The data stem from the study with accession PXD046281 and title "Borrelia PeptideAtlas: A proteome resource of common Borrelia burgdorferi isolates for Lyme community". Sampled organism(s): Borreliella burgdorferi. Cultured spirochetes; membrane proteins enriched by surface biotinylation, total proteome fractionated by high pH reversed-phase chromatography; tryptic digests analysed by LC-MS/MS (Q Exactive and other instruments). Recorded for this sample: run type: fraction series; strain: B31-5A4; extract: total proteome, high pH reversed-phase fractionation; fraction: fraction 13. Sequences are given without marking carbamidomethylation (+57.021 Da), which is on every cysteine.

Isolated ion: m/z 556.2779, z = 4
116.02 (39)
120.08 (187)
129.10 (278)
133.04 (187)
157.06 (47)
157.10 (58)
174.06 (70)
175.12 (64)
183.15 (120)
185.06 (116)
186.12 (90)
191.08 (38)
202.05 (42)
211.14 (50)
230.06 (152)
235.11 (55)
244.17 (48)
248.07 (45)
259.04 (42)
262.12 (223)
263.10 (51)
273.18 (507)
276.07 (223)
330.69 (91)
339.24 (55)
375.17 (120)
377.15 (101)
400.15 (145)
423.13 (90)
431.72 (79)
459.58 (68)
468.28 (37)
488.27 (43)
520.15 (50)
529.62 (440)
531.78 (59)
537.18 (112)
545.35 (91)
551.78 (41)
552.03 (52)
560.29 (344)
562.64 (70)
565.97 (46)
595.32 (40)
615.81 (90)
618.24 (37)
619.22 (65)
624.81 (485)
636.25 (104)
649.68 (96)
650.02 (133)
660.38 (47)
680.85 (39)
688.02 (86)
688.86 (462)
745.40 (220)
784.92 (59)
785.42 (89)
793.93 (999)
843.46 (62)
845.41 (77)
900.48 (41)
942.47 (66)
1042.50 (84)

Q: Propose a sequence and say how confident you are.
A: CDFNVPLKEGSISDDTRIR
Confidence: firm, 99%

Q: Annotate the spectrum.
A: imm(F) = 120.08; a1 = 133.04; y1 = 175.12; PL-CO internal = 183.15; PL internal = 211.14; DF-CO internal = 235.11; a2 = 248.07; FN internal = 262.12; DF internal = 263.10; y4(2+) = 273.18; b2 = 276.07; y5(2+) = 330.69; PLK internal = 339.24; DFN internal = 377.15; b3 = 423.13; y7(2+) = 431.72; y12(3+) = 459.58; PLKE internal = 468.28; y8(2+) = 488.27; b4-NH3 = 520.15; y14(3+) = 529.62; y9(2+) = 531.78; b4 = 537.18; y4 = 545.35; parent-H2O(4+) = 551.78; parent-NH3(4+) = 552.03; y10(2+) = 560.29; y15(3+) = 562.64; y11-H2O(2+) = 615.81; b5-H2O = 618.24; b5-NH3 = 619.22; y11(2+) = 624.81; b5 = 636.25; y17(3+) = 649.68; y17(3+)+i = 650.02; y5 = 660.38; y18(3+) = 688.02; y12(2+) = 688.86; y13(2+) = 745.40; y14-H2O(2+) = 784.92; y14-NH3(2+) = 785.42; y14(2+) = 793.93; y15(2+) = 843.46; y7-NH3 = 845.41; y16(2+) = 900.48

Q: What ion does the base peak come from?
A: At m/z 793.93: y14(2+), corresponding to the last 14 residues (PLKEGSISDDTRIR), charge 2+.

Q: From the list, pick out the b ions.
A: b2, b3, b4 and b5.

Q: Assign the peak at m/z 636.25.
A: m/z 636.25, ion b5, the first 5 residues (CDFNV), charge 1+.